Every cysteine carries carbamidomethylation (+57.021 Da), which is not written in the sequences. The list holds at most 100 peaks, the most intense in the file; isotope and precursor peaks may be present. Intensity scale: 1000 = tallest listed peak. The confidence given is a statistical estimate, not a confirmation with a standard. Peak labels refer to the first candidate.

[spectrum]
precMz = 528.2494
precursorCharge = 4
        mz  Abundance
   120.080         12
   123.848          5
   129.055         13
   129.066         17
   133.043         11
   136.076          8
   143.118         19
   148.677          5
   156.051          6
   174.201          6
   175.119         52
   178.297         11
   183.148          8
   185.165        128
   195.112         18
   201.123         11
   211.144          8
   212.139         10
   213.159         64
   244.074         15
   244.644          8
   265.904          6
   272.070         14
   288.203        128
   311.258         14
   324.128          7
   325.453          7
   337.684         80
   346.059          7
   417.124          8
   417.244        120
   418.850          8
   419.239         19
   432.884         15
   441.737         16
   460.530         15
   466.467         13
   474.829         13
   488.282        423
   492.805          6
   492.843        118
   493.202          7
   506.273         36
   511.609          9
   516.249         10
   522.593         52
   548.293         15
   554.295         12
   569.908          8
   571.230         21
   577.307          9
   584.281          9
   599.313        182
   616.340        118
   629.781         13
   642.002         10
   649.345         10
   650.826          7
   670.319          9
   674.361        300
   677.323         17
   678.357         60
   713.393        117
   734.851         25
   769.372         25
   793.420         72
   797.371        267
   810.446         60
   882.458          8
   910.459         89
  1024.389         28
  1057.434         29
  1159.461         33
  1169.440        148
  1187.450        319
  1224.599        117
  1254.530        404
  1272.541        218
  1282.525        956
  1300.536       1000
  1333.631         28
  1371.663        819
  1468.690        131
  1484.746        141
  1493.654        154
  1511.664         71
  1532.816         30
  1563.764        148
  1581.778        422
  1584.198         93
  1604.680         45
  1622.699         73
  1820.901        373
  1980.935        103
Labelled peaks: no ion series assigned
Peptide: unidentified
Measured neutral mass: 2108.968 Da

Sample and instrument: Source organism: Homo sapiens. Sample details: strain: Jurkat T cells with Raji B cells; material: cell lysate; extract: Strep-Tactin affinity purification of PD-1 complexes. Digestion: trypsin. MS instrument: Orbitrap Fusion Lumos. Processing: isotope clusters collapsed and converted to charge 1; other peaks left as measured.